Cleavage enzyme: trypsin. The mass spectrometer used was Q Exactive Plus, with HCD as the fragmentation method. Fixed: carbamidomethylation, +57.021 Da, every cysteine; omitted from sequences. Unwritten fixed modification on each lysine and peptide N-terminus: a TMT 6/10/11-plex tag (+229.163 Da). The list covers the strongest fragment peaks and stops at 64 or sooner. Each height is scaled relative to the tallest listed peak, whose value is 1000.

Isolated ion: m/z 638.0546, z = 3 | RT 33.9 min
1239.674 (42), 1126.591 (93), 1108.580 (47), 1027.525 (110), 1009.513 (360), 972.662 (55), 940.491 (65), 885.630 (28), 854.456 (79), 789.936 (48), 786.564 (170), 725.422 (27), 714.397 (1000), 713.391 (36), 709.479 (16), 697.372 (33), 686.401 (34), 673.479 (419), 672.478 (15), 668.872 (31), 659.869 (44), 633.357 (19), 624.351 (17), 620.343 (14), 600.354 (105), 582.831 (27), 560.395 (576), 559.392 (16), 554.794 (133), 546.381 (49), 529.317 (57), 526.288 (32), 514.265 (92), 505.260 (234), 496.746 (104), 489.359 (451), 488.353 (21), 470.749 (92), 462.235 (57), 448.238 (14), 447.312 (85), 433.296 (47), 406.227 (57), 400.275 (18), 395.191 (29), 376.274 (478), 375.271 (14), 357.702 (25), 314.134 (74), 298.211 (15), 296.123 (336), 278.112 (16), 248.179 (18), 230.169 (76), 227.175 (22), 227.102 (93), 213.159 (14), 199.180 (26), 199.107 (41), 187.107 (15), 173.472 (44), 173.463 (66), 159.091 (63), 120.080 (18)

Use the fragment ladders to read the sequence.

Neutral mass 1911.142 Da (precursor m/z 638.0546, 3+).

Reading from the C-terminal end, the y series starts at water plus a proton (19.018):
y1 376.274: +357.256 = K(+229.16)
y2 489.359: +113.085 = L/I
y3 560.395: +71.036 = A
y4 673.479: +113.084 = L/I
y5 786.564: +113.085 = L/I
y6 885.630: +99.066 = V
y7 972.662: +87.032 = S
Mass difference, last y ion to MH+: 939.49 = a gap, not read here

From a start of one proton (1.007), the b ions read from the N-terminal end:
b2 400.275: +399.268 = perhaps A + V, or G + L/I, after taking off the terminal +229.16 (order unknown)
b3 529.317: +129.042 = E
b4 600.354: +71.037 = A
b5 714.397: +114.043 = N
b7 940.491: +226.094 = perhaps E + P (order unknown)
b8 1027.525: +87.034 = S
b9 1126.591: +99.066 = V
b10 1239.674: +113.083 = L/I

These singly charged ions give only part of the sequence: {399.268}EAN{226.094}SVLLALK. L is written for L/I.

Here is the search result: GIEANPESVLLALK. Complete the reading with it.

399.268 Da is (tmt)-GI, whose residues add up to 399.268.
226.094 Da is PE, whose residues add up to 226.095.
Total: 1911.145 Da calculated, 1911.142 Da from the precursor.

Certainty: very strong, 99%
Ions assigned:
376.27 → y1
489.36 → y2
560.40 → y3
673.48 → y4
786.56 → y5
885.63 → y6
972.66 → y7
400.28 → b2
529.32 → b3
600.35 → b4
714.40 → b5
940.49 → b7
1027.53 → b8
1126.59 → b9
1239.67 → b10
697.37 → b5-NH3
1009.51 → b8-H2O
1108.58 → b9-H2O
686.40 → a5
187.11 → int(SV)
199.11 → int(PE-CO)
199.18 → int(LL-CO)
213.16 → int(VL)
227.10 → int(PE)
227.18 → int(LL)
296.12 → int(PES-H2O)
298.21 → int(LLA)
314.13 → int(PES)
526.29 → int(PESVL)
230.17 → intact tag